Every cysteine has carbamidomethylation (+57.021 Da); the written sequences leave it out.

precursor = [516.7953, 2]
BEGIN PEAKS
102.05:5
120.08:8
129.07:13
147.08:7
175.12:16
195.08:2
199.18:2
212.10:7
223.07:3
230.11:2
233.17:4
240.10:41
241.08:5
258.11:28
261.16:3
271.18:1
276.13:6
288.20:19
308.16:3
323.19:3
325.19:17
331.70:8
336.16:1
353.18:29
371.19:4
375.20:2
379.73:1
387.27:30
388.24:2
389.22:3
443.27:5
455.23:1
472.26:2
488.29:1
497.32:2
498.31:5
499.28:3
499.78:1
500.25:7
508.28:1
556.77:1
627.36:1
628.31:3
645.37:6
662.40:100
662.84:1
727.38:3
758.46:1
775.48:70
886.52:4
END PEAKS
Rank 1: EQIFQVIR, probability 99%
Modifications: none
Mass error: -0.3 ppm
Share of listed intensity explained: 86%
Cleavages seen: 5 of 7
Protein: Acyl carrier protein (acpP1, A0A0D8FWQ1)
Residues: 8-15
Order not fixed by the main ion series: E1-Q2, F4-Q5
Annotated peaks:
m/z 102.05: a1
m/z 120.08: immonium F
m/z 175.12: y1
m/z 230.11: a2
m/z 233.17: int IF-CO
m/z 240.10: b2-H2O
m/z 241.08: b2-NH3
m/z 258.11: b2
m/z 261.16: int IF
m/z 271.18: y2-NH3
m/z 276.13: int FQ
m/z 288.20: y2
m/z 323.19: y5-NH3²⁺
m/z 331.70: y5²⁺
m/z 353.18: b3-H2O
m/z 371.19: b3
m/z 375.20: int FQV
m/z 379.73: y6-NH3²⁺
m/z 387.27: y3
m/z 388.24: y6²⁺
m/z 389.22: int QIF
m/z 488.29: int IFQV
m/z 497.32: y4-H2O
m/z 498.31: y4-NH3
m/z 500.25: b4-H2O
m/z 508.28: precursor-NH3²⁺
m/z 628.31: b5-H2O
m/z 645.37: y5-NH3
m/z 662.40: y5
m/z 727.38: b6-H2O
m/z 758.46: y6-NH3
m/z 775.48: y6
m/z 886.52: y7-NH3

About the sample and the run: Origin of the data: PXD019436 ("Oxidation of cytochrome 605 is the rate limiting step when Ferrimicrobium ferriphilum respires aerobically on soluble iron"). The sample was taken from Ferrimicrobium acidiphilum DSM 19497. The sample: strain: DSM 19497; material: cells. Proteolysis was carried out with trypsin. Instrument: Orbitrap Fusion; fragmentation: HCD.